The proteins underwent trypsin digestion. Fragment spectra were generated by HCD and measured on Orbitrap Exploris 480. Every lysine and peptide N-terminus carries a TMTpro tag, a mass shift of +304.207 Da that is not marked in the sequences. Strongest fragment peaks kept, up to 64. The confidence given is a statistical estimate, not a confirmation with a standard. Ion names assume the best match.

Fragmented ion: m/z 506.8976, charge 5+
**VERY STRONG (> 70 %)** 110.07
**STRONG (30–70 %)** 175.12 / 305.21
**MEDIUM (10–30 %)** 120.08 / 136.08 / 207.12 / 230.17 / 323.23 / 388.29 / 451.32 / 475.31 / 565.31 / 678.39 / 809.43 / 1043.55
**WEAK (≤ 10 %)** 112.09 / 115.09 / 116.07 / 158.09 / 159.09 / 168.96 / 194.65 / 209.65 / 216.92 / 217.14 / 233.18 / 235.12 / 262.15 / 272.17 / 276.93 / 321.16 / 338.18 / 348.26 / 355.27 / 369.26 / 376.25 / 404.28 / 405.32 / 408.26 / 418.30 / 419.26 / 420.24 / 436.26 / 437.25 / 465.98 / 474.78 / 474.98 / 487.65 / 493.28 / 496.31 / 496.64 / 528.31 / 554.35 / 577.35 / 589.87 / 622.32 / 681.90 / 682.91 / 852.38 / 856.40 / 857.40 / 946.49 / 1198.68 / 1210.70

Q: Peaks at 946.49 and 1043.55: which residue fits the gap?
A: The residue matching the gap of 97.06 is proline (P), residue mass 97.05.

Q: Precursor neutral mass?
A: 2529.452 Da; that is (m/z − 1.00728) times 5.

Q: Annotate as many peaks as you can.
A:
175.12 → y1 +R
338.18 → y2 +Y
437.25 → y3 +V
565.31 → y4 +Q
678.39 → y5 +I
809.43 → y6 +M
946.49 → y7 +H
1043.55 → y8 +P
369.26 → b1^2 +K
528.31 → b4^2 +M(+15.99)GN
496.64 → b5^3 +K
158.09 → y1-NH3
321.16 → y2-NH3
207.12 → PH-CO internal
235.12 → PH internal
110.07 → imm(H)
112.09 → imm(R-NH3)
136.08 → imm(Y)
305.21 → intact tag

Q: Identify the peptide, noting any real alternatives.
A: KM(+15.99)GNKPHMIQVYR
Estimated confidence: 0.99